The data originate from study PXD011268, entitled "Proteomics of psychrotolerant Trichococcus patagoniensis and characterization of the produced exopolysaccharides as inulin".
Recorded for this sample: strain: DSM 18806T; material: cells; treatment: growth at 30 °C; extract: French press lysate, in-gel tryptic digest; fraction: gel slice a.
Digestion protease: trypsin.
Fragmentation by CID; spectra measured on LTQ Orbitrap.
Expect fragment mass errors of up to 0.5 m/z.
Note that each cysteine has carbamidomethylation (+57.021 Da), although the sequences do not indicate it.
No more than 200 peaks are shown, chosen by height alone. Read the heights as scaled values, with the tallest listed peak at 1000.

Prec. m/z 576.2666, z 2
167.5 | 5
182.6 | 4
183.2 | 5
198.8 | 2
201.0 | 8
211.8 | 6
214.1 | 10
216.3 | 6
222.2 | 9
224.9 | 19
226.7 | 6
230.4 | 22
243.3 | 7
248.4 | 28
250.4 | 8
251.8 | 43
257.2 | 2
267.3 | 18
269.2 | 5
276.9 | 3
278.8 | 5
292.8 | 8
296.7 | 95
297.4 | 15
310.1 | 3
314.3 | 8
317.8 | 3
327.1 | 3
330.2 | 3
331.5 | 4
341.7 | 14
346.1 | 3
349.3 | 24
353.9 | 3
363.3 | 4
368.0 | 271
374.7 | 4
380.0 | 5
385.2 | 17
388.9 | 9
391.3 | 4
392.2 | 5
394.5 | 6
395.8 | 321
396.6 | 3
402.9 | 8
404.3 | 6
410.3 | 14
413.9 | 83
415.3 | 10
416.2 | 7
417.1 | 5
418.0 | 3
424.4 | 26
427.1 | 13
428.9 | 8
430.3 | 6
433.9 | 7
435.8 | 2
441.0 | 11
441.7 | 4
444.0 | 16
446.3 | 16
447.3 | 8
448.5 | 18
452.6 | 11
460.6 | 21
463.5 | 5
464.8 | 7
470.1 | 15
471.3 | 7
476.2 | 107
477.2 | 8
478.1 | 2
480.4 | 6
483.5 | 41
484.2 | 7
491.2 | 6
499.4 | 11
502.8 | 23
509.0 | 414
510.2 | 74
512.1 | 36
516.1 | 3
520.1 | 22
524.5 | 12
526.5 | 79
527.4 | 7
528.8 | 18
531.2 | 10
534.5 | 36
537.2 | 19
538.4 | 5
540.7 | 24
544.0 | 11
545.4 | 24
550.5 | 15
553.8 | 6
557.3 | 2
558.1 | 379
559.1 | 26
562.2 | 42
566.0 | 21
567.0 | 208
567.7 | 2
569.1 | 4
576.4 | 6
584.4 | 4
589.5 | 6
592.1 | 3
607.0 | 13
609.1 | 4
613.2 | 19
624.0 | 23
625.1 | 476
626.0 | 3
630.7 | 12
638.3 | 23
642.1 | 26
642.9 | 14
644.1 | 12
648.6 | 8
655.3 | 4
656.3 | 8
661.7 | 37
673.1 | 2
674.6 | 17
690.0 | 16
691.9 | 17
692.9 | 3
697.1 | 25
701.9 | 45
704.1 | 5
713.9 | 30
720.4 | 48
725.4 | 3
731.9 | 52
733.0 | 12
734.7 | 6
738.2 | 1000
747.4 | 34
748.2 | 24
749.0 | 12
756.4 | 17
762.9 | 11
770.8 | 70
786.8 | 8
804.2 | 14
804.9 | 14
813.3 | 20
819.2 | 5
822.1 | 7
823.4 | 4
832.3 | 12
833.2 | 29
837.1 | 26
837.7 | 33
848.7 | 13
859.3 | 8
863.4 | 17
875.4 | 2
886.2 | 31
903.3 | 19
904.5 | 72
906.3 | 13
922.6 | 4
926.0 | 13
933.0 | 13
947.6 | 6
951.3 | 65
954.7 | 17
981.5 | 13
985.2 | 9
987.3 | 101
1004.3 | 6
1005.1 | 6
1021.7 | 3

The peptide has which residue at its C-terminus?
K, lysine.

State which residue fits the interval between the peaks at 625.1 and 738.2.
Measured gap 113.1 versus residue mass 113.1: a match to leucine or isoleucine (L/I).

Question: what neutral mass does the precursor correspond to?
1150.519 Da, found by subtracting 1.00728 from the m/z and multiplying the difference by 2.

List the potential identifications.
EAGGVLDM[Oxidation]DTK
Estimated probability: 0.99
Alternative assignments: none

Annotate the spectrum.
  510.2 y4
  625.1 y5 +D
  738.2 y6 +L
  951.3 y9 +GGV
  476.2 y9++
  413.9 b5
  642.1 b7 +LD
  886.2 b9-H2O
  987.3 b10-H2O
  567.0 parent-H2O++
  626.0 y5 13C